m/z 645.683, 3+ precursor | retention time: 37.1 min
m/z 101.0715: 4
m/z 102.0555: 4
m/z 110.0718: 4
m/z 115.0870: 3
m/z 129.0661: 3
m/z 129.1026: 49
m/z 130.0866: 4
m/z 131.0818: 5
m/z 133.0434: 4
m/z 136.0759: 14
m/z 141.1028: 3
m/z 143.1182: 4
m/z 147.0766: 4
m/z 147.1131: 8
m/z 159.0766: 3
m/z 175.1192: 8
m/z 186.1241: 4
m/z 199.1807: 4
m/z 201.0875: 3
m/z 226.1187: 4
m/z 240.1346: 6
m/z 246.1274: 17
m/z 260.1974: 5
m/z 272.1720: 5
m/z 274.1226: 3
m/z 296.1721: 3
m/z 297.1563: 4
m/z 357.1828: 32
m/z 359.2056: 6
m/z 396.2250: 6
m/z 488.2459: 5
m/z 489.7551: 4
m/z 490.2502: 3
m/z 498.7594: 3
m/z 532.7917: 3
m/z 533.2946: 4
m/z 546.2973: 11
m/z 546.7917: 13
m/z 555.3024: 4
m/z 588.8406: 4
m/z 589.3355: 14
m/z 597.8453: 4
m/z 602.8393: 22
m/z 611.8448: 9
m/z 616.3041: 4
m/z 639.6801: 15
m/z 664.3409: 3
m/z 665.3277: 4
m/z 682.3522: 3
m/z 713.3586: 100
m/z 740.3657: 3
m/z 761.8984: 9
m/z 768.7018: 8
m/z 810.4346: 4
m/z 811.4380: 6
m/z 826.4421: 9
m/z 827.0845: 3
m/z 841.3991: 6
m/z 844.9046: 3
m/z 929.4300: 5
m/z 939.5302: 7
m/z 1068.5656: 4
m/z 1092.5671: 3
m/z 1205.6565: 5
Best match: QGKVGPDGKELIPQESPR, probability 99%
Modifications: none | Molecular formula: C83H139N25O28 | Share of listed intensity explained: 61% | Source protein: Splicing factor ESS-2 homolog (ESS2, Q96DF8) | Protein positions: 277-294 | Neutral mass: 1934.027 Da
Peak assignments: {"a1": 101.0715, "Imm-E": 102.0555, "y1": 175.1192, "GK internal": 186.1241, "PQ internal": 226.1187, "y2": 272.1720, "b3-H2O": 296.1721, "b3-NH3": 297.1563, "y6(2+)": 357.1828, "y3": 359.2056, "b4-NH3": 396.2250, "y4": 488.2459, "b10-H2O(2+)": 489.7551, "b10-NH3(2+)": 490.2502, "b10(2+)": 498.7594, "b11-H2O(2+)": 546.2973, "b11-NH3(2+)": 546.7917, "b11(2+)": 555.3024, "b12-H2O(2+)": 602.8393, "b12(2+)": 611.8448, "y5": 616.3041, "parent-H2O(3+)": 639.6801, "b7-H2O": 664.3409, "b7-NH3": 665.3277, "b7": 682.3522, "y6": 713.3586, "y14(2+)": 761.8984, "y15(2+)": 811.4380, "y7": 826.4421, "y8": 939.5302, "y9": 1068.5656, "b11-NH3": 1092.5671, "b12-NH3": 1205.6565}

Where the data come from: Sample species: Homo sapiens. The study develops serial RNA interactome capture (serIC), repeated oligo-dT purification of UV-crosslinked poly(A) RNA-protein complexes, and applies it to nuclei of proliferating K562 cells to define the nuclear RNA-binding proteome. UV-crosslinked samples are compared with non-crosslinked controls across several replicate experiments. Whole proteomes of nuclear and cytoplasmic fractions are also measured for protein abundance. Sample details: strain: K562; material: cytoplasmic fraction; extract: total protein; method: nanoLC-MS/MS Q Exactive Plus, data-dependent. Proteolytic enzyme: trypsin. Tandem mass spectra were obtained by HCD.